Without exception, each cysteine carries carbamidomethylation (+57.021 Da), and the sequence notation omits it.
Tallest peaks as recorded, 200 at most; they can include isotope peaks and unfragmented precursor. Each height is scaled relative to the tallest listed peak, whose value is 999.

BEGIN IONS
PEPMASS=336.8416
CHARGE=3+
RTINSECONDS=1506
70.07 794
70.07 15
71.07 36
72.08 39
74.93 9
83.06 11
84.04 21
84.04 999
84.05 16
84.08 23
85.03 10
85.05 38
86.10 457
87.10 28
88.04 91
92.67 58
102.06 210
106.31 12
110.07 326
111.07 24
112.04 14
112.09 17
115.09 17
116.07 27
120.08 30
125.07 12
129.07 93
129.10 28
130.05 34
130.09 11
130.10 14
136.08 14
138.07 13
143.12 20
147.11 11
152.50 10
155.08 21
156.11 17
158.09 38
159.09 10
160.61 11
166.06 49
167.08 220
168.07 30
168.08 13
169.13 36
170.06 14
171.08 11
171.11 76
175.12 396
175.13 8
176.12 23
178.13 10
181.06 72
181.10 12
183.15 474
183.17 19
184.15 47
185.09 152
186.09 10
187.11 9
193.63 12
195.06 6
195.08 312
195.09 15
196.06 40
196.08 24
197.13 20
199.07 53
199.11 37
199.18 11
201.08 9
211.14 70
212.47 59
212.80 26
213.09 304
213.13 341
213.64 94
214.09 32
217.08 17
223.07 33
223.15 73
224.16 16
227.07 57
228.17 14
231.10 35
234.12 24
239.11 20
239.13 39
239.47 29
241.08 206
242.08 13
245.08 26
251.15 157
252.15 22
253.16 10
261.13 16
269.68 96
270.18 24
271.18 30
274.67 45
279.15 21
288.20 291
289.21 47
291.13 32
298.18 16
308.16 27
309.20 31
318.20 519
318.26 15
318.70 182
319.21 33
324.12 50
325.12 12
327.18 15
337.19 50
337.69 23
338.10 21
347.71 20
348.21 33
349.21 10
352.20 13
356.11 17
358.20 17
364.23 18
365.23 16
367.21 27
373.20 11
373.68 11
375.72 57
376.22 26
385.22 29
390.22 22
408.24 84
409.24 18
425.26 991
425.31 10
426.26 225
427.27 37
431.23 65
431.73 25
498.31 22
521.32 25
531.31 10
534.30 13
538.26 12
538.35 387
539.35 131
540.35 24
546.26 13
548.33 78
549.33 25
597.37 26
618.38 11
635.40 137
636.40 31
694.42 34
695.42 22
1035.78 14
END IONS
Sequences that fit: {"EEDPIHLR": "almost certain"}
PTMs: none | Molecular formula: C43H69N13O15 | Precursor mass error: -0.6 ppm | Backbone bonds with an ion: 6 of 7 | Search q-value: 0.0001 | Precursor neutral mass: 1007.503 Da
Fragment matches:
84.04,imm E-H2O
425.26,y3+
70.07,imm P
318.20,y5++
183.15,int PI-CO
86.10,imm L/I
175.12,y1+
538.35,y4+
213.13,y3++
110.07,imm H
213.09,int DP
288.20,y2+
426.26,y3+ iso1
102.06,a1+
241.08,b2-H2O+
318.70,y5++ iso1
251.15,int IH
185.09,int DP-CO
635.40,y5+
539.35,y4+ iso1
269.68,y4++
213.64,y3++ iso1
88.04,imm D
408.24,y3-NH3+
223.15,int IH-CO
211.14,int PI
431.23,y7-H2O++
212.47,y5+++
375.72,y6++
227.07,int ED-H2O
289.21,y2+ iso1
184.15,int PI-CO iso1
158.09,y1-NH3+
427.27,y3+ iso2
71.07,imm P iso1
231.10,a2+
319.21,y5++ iso2
214.09,int DP iso1
636.40,y5+ iso1
271.18,y2-NH3+
87.10,imm L/I iso1
245.08,int ED
376.22,y6++ iso1
212.80,y5+++ iso1
521.32,y4-NH3+
431.73,y7-H2O++ iso1
540.35,y4+ iso2
270.18,y4++ iso1
111.07,imm H iso1
176.12,y1+ iso1
252.15,int IH iso1
364.23,int IHL
409.24,y3-NH3+ iso1
356.11,b3-H2O+
217.08,int ED-CO
112.09,imm R-NH3
224.16,int IH-CO iso1
242.08,b2-H2O+ iso1
618.38,y5-NH3+
186.09,int DP-CO iso1

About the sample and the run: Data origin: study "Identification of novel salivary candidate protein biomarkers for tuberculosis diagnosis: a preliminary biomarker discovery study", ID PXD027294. The sample was obtained from Homo sapiens. Recorded for this sample: material: saliva. Enzymatic digestion was performed using trypsin. Peptides were fragmented with HCD and the spectra were recorded on Q Exactive.